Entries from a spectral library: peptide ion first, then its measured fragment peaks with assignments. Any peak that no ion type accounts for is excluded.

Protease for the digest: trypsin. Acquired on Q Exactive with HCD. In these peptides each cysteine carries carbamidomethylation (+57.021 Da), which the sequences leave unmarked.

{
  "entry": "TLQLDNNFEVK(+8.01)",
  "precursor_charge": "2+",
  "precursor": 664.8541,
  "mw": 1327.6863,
  "peakList": [[101.072, 50, "immonium Q"], [102.056, 12, "immonium E"], [120.081, 20, "immonium F"], [137.117, 26, "y1-H2O"], [155.128, 31, "y1"], [187.145, 100, "a2"], [197.129, 12, "b2-H2O"], [215.140, 25, "b2"], [242.150, 23, "internal-LQ"], [254.196, 11, "y2"], [325.187, 4, "b3-H2O"], [343.198, 4, "b3"], [383.238, 5, "y3"], [548.781, 16, "y9-H2O 2+"], [758.388, 6, "y6"], [986.501, 22, "y8"], [1097.515, 6, "y9-NH3"], [1114.550, 6, "y9"]]
}
Chance of being right: 99%

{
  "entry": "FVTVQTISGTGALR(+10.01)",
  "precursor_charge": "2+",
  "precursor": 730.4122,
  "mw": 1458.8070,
  "peakList": [[101.072, 30, "immonium Q"], [120.081, 100, "immonium F"], [129.066, 17, "internal-GA"], [173.129, 23, "internal-VT-CO"], [183.114, 5, "internal-VT-H2O"], [185.128, 25, "y1"], [197.130, 6, "internal-TI-H2O"], [201.124, 24, "internal-VT"], [215.139, 9, "internal-TI"], [219.149, 48, "a2"], [228.135, 5, "internal-VQ"], [247.145, 38, "b2"], [330.183, 31, "b3-H2O"], [343.196, 5, "internal-QTI"], [348.192, 16, "b3"], [429.251, 8, "b4-H2O"], [584.339, 15, "y6"], [671.373, 36, "y7"], [784.451, 18, "y8"], [885.501, 29, "y9"], [996.543, 7, "y10-NH3"], [1013.564, 51, "y10"], [1112.623, 8, "y11"], [1213.668, 23, "y12"]]
}
Chance of being right: 99%